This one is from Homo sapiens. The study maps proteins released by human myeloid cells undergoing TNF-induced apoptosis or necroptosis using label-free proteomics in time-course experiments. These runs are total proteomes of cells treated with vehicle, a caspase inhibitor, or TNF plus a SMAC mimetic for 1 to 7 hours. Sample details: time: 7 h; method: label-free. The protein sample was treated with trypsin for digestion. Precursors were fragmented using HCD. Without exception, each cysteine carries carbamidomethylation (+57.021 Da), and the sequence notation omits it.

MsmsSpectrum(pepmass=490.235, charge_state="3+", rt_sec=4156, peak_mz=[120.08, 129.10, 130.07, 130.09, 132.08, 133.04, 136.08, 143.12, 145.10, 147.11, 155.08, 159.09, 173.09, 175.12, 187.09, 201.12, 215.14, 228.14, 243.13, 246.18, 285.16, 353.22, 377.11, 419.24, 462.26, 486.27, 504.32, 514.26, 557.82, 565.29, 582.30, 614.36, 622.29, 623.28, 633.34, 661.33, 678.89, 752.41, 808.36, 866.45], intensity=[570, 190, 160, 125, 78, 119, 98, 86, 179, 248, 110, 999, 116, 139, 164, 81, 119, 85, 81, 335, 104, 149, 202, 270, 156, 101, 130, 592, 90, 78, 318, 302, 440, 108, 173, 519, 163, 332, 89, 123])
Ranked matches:
  DRLEFWCTDVK (0.99)
Modifications: only the fixed ones | Chemical formula: C65H97N17O20S | Bond coverage: 6 of 10 | Species: Homo sapiens | Observed mass: 1467.683 Da | Order not fixed by the main ion series: D1-E4, T8-D9
Explained peaks: 147.11 = y1 | 246.18 = y2 | 462.26 = y4 | 622.29 = y5 | 514.26 = b4 | 661.33 = b5 | 129.10 = y1-H2O | 130.09 = y1-NH3 | 486.27 = a4 | 633.34 = a5 | 215.14 = int(LE-CO) | 243.13 = int(LE) | 377.11 = int(CTD) | 120.08 = F immonium | 133.04 = C(cam) immonium | 159.09 = W immonium
Likely interfering peptide: LNGLYPFR, 2+, precursor 490.27. Ions: 175.12 = y1 | 228.14 = b2 | 285.16 = b3 | 419.24 = y3 | 582.30 = y4 | 752.41 = y6 | 866.45 = y7